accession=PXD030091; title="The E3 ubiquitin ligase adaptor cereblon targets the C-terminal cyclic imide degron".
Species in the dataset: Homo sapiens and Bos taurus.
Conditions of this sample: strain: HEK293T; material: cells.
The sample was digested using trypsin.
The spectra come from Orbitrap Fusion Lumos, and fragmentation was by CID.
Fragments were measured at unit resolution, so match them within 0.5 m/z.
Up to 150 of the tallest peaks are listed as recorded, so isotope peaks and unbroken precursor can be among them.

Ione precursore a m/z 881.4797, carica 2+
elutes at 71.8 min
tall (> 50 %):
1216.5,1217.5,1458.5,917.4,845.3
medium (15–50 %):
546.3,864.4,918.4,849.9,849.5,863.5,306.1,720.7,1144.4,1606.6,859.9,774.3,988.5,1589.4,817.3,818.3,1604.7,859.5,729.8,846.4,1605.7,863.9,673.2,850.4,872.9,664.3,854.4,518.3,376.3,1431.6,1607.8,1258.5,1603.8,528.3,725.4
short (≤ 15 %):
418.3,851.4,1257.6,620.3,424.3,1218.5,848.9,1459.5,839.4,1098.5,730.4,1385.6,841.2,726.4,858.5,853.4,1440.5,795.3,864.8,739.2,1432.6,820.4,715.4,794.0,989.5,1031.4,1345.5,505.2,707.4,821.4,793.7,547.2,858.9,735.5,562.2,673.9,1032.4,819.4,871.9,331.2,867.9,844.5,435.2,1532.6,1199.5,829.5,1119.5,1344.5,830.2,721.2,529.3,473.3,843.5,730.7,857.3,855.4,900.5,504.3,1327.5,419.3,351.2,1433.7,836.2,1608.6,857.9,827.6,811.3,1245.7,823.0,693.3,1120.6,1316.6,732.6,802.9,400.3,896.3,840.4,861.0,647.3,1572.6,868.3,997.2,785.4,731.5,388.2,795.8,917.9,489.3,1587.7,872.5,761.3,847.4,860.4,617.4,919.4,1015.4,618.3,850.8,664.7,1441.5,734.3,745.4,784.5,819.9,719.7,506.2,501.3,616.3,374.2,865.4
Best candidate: [TMT6plex]-TSQPMAPGVFLTQR
Confidence in the match: 99%
Modifications: a TMT 6/10/11-plex tag on the N-terminus
Elemental formula: C75[13C]4H129N20[15N]O22S
Error: +0.1 ppm
Explained intensity: 31%
Backbone bonds with an ion: 10 of 13
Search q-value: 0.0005
Protein match: Lysine-specific demethylase PHF2 (PHF2, O75151)
Ion assignments: 331.2 (b1), 400.3 (b2-H2O), 418.3 (b2), 518.3 (a3), 528.3 (b3-H2O), 546.3 (b3), 547.2 (b3 isotope), 647.3 (y5-NH3), 664.3 (y5), 745.4 (y6-H2O), 774.3 (b5), 817.3 (a6), 820.4 (y7), 845.3 (b6), 846.4 (b6 isotope), 872.5 (precursor-H2O 2+), 900.5 (y8-NH3), 917.4 (y8), 988.5 (y9), 989.5 (y9 isotope), 1098.5 (b9), 1119.5 (y10), 1120.6 (y10 isotope), 1199.5 (y11-NH3), 1216.5 (y11), 1217.5 (y11 isotope), 1245.7 (b10), 1431.6 (y13), 1432.6 (y13 isotope), 1587.7 (b13)